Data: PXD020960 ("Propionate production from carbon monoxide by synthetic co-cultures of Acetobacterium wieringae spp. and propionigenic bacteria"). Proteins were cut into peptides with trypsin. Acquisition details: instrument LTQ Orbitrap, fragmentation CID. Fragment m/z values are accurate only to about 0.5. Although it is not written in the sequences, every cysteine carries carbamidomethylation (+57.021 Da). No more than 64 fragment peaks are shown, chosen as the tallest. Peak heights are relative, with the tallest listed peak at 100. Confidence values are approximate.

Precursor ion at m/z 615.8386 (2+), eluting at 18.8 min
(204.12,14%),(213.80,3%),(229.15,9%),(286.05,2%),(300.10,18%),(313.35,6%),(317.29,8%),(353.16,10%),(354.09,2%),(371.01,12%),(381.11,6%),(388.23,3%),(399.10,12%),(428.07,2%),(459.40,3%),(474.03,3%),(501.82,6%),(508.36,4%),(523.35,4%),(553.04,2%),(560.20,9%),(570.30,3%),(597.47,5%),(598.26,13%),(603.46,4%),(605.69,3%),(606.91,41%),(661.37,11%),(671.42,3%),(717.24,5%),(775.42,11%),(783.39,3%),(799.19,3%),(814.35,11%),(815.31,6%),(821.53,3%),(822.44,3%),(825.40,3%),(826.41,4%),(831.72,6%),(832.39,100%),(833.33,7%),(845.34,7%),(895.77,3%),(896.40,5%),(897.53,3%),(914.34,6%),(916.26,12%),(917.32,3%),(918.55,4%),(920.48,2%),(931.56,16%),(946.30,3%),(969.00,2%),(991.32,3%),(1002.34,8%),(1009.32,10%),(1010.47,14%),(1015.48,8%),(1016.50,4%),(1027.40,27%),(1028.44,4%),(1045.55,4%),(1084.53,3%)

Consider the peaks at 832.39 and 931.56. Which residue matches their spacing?
Gap: 99.17 | Match: valine (V) | Residue mass: 99.07

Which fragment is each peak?
y2 +GK 204.12; y3 +I 317.29; y4 +A 388.23; y5 +A 459.40; y6 +T 560.20; y7 +T 661.37; y8 +N 775.42; y9 +G 832.39; y10 +V 931.56; y11 +A 1002.34; b2 +LD 229.15; b3 +A 300.10; b4 +V 399.10; b6 +GN 570.30; b7 +T 671.42; b11 1027.40; b12 +G 1084.53; y9-H2O 814.35; b4-H2O 381.11; b9-H2O 825.40; b9-NH3 826.41; b10-H2O 896.40; b11-H2O 1009.32; b11-NH3 1010.47; a4 or y4-NH3 371.01; p-H2O 2+ 606.91; y9 iso1 833.33; b10-H2O iso1 897.53; b11 iso1 1028.44

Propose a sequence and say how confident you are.
LDAVGNTTAAIGK
Certainty: confident

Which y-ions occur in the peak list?
y2, y3, y4, y5, y6, y7, y8, y9, y10 and y11.

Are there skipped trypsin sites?
Zero missed sites.